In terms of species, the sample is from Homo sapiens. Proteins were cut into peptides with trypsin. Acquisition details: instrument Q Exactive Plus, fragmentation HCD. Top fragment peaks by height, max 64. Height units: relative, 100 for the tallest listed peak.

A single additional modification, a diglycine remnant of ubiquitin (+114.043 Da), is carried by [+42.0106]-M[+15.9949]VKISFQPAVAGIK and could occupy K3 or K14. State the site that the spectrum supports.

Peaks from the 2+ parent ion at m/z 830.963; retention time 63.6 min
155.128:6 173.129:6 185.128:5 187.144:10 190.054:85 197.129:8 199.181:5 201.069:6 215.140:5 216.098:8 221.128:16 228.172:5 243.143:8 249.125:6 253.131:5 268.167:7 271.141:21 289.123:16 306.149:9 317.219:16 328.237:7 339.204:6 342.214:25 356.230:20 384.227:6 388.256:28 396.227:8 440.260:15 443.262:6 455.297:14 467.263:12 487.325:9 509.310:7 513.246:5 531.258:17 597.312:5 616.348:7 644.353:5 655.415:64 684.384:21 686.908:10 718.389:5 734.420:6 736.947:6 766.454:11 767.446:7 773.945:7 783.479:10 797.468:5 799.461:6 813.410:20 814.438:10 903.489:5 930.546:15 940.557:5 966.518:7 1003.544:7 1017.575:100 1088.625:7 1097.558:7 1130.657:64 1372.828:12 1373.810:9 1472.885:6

The observation of y7 at 655.415, y10 at 1017.575 and y11 at 1130.657 is consistent with K3 and inconsistent with K14. K3 bears the modification, and the peptide is [+42.0106]-M[+15.9949]VK[+114.0429]ISFQPAVAGIK.

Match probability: 0.99
Peak labels: 190.054 b1 | 268.167 int(PAV) | 289.123 b2 | 317.219 y3 | 328.237 int(K[+114.0429]I-CO) | 339.204 int(PAVA) | 342.214 int(VK[+114.0429]) | 356.230 int(K[+114.0429]I) | 388.256 y4 | 396.227 int(QPAV) | 443.262 int(K[+114.0429]IS) | 455.297 int(VK[+114.0429]I) | 467.263 b3-CH4SO | 487.325 y5 | 509.310 int(PAVAGI) | 513.246 b3-H2O | 531.258 b3 | 616.348 a4 | 644.353 b4 | 655.415 y7 | 686.908 y12^2 | 766.454 y8-NH3 | 783.479 y8 | 930.546 y9 | 1017.575 y10 | 1130.657 y11